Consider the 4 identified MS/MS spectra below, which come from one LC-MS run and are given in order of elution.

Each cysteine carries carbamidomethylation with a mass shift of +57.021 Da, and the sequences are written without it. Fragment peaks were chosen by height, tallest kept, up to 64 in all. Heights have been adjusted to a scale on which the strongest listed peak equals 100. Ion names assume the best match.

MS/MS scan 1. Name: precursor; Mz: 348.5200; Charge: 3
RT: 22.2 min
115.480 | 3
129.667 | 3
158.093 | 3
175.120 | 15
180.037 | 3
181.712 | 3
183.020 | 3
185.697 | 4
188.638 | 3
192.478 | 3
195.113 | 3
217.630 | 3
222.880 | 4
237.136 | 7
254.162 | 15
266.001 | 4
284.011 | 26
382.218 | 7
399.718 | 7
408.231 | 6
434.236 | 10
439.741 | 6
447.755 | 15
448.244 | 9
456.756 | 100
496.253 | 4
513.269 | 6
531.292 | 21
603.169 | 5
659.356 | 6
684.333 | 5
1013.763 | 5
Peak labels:
456.756  y8(2+)
531.292  y5
447.755  y8-18(2+)
175.120  y1
254.162  internal-PR
434.236  y4
448.244  y8-17(2+)
399.718  y7-17(2+)
659.356  y6
408.231  y7(2+)
513.269  b4
158.093  y1-17
First choice: MPRQPSATR (prob. 0.99)
Molecular formula: C42H74N16O13S; Monoisotopic mass: 1042.5342 Da

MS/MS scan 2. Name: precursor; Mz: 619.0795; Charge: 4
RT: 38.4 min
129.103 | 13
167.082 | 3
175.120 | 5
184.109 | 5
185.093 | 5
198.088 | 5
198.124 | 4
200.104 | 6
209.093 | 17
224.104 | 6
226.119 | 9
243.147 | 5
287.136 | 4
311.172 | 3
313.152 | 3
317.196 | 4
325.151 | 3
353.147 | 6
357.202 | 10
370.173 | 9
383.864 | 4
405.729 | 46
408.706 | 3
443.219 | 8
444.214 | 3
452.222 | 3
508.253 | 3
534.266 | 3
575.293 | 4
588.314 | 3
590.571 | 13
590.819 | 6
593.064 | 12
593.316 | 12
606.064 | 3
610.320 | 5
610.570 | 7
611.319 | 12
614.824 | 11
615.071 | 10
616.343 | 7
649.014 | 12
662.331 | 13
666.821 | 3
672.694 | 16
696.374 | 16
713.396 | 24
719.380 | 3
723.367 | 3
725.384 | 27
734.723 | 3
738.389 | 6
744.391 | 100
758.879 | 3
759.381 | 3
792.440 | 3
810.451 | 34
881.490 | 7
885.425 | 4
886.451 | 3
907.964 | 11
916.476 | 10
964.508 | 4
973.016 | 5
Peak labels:
744.391  y23(3+)
725.384  y22(3+)
672.694  y20(3+)
696.374  y21(3+)
590.571  y24(4+)
649.014  y19(3+)
611.319  y18(3+)
614.824  prec-17(4+)
907.964  y18-17(2+)
615.071  prec-17(4+) 13C
916.476  y18(2+)
226.119  b2-17
370.173  b4-17
590.819  y24(4+) 13C
738.389  b9-18
243.147  b2
973.016  y19(2+)
175.120  y1
964.508  y19-17(2+)
575.293  y10(2+)
287.136  internal-GSAA
383.864  y10(3+)
723.367  y13-17(2+)
666.821  y12-17(2+)
759.381  y14-17(2+) 13C
758.879  y14-17(2+)
534.266  y5
First choice: NKGSAALGGALALAERSSREGSSQR (prob. 0.90)
Molecular formula: C99H173N37O37; Monoisotopic mass: 2472.2793 Da; From protein: Mitotic-spindle organizing protein 2B (MZT2B, Q6NZ67)

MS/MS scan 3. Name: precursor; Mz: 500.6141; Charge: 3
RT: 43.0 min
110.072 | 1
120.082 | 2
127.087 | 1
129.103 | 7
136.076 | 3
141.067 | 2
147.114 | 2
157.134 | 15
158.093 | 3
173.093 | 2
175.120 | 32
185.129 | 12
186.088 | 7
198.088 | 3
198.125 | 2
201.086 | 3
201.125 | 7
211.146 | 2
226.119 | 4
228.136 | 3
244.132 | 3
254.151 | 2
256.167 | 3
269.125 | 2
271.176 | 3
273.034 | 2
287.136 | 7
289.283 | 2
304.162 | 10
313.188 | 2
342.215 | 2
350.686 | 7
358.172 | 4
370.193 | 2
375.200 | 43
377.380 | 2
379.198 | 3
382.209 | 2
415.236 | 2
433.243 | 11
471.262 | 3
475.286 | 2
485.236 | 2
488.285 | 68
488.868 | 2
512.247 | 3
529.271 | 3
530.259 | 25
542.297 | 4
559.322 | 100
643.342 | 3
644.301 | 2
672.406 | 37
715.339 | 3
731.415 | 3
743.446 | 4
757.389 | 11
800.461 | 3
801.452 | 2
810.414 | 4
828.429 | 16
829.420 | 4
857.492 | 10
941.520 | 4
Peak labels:
559.322  y5
488.285  y4
375.200  y3
672.406  y6
175.120  y1
530.259  b6
828.429  b10
157.134  internal-AL-28
185.129  internal-AL
757.389  b9
857.492  y9
304.162  y2
287.136  y2-17
186.088  internal-GGA
350.686  b8(2+)
810.414  b10-18
743.446  y7
542.297  y5-17
358.172  y3-17
226.119  b2-18
941.520  b11
643.342  b7
800.461  y8
228.136  internal-LGG
256.167  internal-AAL
379.198  b9(2+)
158.093  y1-17
201.086  internal-AE
512.247  b6-18
471.262  b11(2+)
244.132  b2
313.188  internal-AALG
370.193  b9-18(2+)
173.093  internal-AE-28
First choice: N[Deamidated]KGSAALGGALALAER (prob. 0.98)
Molecular formula: C63H110N20O22; Monoisotopic mass: 1498.8104 Da; From protein: Mitotic-spindle organizing protein 2B (MZT2B, Q6NZ67)

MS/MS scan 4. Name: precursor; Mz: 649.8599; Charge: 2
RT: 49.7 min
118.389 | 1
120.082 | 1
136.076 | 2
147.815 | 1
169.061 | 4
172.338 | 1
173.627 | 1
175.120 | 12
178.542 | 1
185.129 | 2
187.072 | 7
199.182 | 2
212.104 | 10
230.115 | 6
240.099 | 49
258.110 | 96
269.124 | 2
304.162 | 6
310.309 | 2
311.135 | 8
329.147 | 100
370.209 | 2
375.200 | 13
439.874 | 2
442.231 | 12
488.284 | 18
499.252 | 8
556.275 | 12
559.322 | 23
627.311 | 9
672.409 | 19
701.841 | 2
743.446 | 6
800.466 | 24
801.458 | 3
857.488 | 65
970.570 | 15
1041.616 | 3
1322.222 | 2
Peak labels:
329.147  b4
258.110  b3
857.488  y9
240.099  b3-18
800.466  y8
559.322  y5
672.409  y6
488.284  y4
970.570  y10
375.200  y3
442.231  b5
556.275  b7
175.120  y1
627.311  b8
499.252  b6
311.135  b4-18
187.072  b2
230.115  a3
743.446  y7
304.162  y2
169.061  b2-18
1041.616  y11
185.129  internal-AL
First choice: [Acetyl]-GSAALGGALALAER (prob. 0.99)
Molecular formula: C55H95N17O19; Monoisotopic mass: 1297.6990 Da; From protein: Mitotic-spindle organizing protein 2B (MZT2B, Q6NZ67)

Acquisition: The biological source of the sample is Homo sapiens. Digestion was done with trypsin. Fragmentation was done with HCD.